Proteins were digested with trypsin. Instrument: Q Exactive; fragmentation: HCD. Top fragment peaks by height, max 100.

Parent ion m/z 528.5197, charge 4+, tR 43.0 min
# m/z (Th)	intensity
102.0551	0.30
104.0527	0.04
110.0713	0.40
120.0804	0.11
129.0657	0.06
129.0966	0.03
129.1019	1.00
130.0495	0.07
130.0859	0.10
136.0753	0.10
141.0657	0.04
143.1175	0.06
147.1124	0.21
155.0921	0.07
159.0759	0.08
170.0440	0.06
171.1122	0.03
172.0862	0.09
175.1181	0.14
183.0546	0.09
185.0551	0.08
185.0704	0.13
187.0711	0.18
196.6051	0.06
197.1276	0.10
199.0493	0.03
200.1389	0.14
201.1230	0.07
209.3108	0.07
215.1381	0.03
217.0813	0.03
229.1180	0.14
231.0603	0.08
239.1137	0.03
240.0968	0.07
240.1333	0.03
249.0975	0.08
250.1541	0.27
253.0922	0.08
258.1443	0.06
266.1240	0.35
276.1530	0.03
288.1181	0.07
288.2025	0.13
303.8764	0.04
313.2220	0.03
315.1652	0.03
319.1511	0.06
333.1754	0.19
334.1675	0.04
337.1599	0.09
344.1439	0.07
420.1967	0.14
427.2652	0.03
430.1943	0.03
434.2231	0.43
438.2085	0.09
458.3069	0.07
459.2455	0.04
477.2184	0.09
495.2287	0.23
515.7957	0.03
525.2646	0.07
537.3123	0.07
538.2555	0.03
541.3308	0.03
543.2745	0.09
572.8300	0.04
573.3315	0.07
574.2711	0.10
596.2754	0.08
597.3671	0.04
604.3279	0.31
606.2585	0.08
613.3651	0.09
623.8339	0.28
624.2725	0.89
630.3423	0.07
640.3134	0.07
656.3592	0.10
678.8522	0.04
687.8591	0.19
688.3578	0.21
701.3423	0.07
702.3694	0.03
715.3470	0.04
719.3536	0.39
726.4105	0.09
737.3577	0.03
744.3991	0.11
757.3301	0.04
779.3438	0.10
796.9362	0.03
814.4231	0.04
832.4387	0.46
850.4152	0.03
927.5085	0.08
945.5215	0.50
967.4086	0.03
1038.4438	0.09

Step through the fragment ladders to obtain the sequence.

Since the precursor at m/z 528.5197 has charge 4+, its neutral mass is 2110.050 Da.

y ladder, starting at 19.018 for water plus a proton, read from the C-terminus:
y1 147.1124: +128.0946 = K
y2 276.1530: +129.0406 = E
y3 333.1754: +57.0224 = G
y4 434.2231: +101.0477 = T
y6 604.3279: +170.1048 = maybe A + V, or G + L/I; order not shown
y7 719.3536: +115.0257 = D
y8 832.4387: +113.0851 = L/I
y9 945.5215: +113.0828 = L/I
Last y -> MH+ (whole peptide): 1165.54 = an open gap

From the N-terminus, the b series, with one proton (1.007) as its origin:
b2 266.1240: +265.1167 = maybe H + Q; order not shown
b3 337.1599: +71.0359 = A
b4 438.2085: +101.0486 = T
b5 495.2287: +57.0202 = G
b6 624.2725: +129.0438 = E
b7 737.3577: +113.0852 = L/I
b9 967.4086: +230.0509 = a gap consistent with D + D
b10 1038.4438: +71.0352 = A

From b 1038.4438, y 945.5215 and the neutral mass: 128.10 = K

So far the sequence reads (265.1167 Da)ATGEL(230.0509 Da)AKLLD(170.1048 Da)TGEK, with masses in place of the unread parts. Any L could be I.

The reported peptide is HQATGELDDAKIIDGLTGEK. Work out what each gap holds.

HQ accounts for the 265.1167 gap (calc. 265.117).
DD accounts for the 230.0509 gap (calc. 230.054).
GL accounts for the 170.1048 gap (calc. 170.106).
Total: 2110.054 Da calculated, 2110.050 Da from the precursor.

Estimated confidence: firm, 99%
Labelled peaks: 147.1124 is y1+ +K; 276.1530 is y2+ +E; 333.1754 is y3+ +G; 434.2231 is y4+ +T; 604.3279 is y6+ +GL; 719.3536 is y7+ +D; 832.4387 is y8+ +I; 945.5215 is y9+ +I; 537.3123 is y10++ +K; 572.8300 is y11++ +A; 630.3423 is y12++ +D; 687.8591 is y13++ +D; 744.3991 is y14++ +L; 266.1240 is b2+ +HQ; 337.1599 is b3+ +A; 438.2085 is b4+ +T; 495.2287 is b5+ +G; 624.2725 is b6+ +E; 737.3577 is b7+ +L; 967.4086 is b9+ +DD; 1038.4438 is b10+ +A; 640.3134 is b12++ +KI; 129.1019 is y1-H2O+; 130.0859 is y1-NH3+; 258.1443 is y2-H2O+; 315.1652 is y3-H2O+; 701.3423 is y7-H2O+; 814.4231 is y8-H2O+; 927.5085 is y9-H2O+; 678.8522 is y13-H2O++; 249.0975 is b2-NH3+; 319.1511 is b3-H2O+; 420.1967 is b4-H2O+; 477.2184 is b5-H2O+; 239.1137 is b5-H2O++; 606.2585 is b6-H2O+; 596.2754 is a6+; 141.0657 is int TG-H2O; 143.1175 is int GL-CO; 159.0759 is int TG; 171.1122 is int GL; 187.0711 is int GE; 197.1276 is int LT-H2O; 200.1389 is int AK; 201.1230 is int LD-CO; 215.1381 is int LT; 229.1180 is int LD; 231.0603 is int DD; 288.1181 is int TGE; 313.2220 is int AKI; 344.1439 is int LDD; 430.1943 is int DDAK; 102.0551 is imm E; 110.0713 is imm H; 688.3578 is y13++ 13C